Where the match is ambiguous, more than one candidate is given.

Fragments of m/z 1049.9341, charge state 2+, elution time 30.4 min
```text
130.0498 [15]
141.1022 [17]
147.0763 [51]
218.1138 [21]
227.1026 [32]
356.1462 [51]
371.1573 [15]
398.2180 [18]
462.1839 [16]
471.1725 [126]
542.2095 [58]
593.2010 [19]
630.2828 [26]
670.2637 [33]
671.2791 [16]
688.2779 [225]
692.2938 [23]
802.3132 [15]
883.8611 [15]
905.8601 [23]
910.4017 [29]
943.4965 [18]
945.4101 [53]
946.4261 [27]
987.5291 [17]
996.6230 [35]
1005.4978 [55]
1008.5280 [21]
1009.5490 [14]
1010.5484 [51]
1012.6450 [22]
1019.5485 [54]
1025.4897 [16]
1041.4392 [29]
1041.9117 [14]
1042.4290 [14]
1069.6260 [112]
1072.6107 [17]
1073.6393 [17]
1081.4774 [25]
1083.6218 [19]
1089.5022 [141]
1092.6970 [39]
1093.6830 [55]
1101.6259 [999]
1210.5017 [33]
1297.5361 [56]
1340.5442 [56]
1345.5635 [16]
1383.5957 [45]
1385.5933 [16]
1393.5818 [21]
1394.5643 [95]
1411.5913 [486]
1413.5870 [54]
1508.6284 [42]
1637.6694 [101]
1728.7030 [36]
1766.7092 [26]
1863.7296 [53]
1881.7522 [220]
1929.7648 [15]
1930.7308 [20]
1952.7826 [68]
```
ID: APSDGYYRGNESNPEEDAQ, probability 99%
Modified residues: none | Theoretical neutral mass: 2097.8512 Da | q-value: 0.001 | Protein: Synaptic vesicle glycoprotein 2B (SV2B, Q7L1I2) | Location: 14-32 | Species: Homo sapiens | Measured neutral mass: 2097.854 Da | Order not fixed by the main ion series: A1-P2, S3-D4, G5-Y7, G9-N10
Peak labels: b13 (1411.5913), y6 (688.2779), b17 (1881.7522), int PEED (471.1725), b15 (1637.6694), b13-NH3 (1394.5643), b18 (1952.7826), int PEEDA (542.2095), b12 (1297.5361), b17-H2O (1863.7296), int PEE (356.1462), y1 (147.0763), a13 (1383.5957), b14 (1508.6284), y15 (1728.7030), y6-H2O (670.2637), b11 (1210.5017), int PE (227.1026), b8 (910.4017), precursor-NH3^2 (1041.4392), b16 (1766.7092), b10 (1081.4774), b13-H2O (1393.5818), y2 (218.1138), y17 (1930.7308), a2 (141.1022), y12 (1345.5635), y4 (462.1839), y1-NH3 (130.0498), b16^2 (883.8611), y7 (802.3132), b4 (371.1573)

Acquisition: The specimen is from Homo sapiens. Recorded for this sample: strain: C1R.B*07:02; material: B-lymphoblastoid cells; genotype: transfected with HLA-B*07:02; treatment: uninfected; extract: HLA class I peptides immunopurified with W6/32 antibody; fraction: pool 6. No protease was used to prepare these peptides. Analysis was carried out on Q Exactive.